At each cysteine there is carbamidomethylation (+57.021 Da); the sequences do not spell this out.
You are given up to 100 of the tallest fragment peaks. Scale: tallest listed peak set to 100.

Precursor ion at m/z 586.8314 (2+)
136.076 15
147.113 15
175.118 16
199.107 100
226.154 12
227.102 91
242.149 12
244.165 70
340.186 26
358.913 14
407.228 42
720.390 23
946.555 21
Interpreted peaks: y1+ +K at 147.11, y2+ +P at 244.17, y6+ at 720.39, y8+ +LI at 946.56, b2+ +EP at 227.10, b3+ +L at 340.19, y2-H2O+ at 226.15, a2+ at 199.11
Candidate: EPLISFLEPK
Estimated confidence: 0.98
Modifications: none; Formula: C56H89N11O16; From protein: Zinc finger homeobox protein 4 (Zfhx4, Q9JJN2); Organism: Mus musculus; Measured neutral mass: 1171.648 Da; Order taken from the database: E1-P2, S5-E8

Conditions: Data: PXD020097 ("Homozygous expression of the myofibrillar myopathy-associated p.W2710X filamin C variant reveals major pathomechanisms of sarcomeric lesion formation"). The sample originates from Mus musculus. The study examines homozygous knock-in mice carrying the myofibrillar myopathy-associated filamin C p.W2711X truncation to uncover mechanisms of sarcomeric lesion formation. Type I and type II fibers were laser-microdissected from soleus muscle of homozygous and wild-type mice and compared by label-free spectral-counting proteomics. Experimental condition: material: soleus muscle fiber sarcoplasm, laser-microdissected; extract: tryptic digest. The digestion used trypsin. The instrument used was Q Exactive.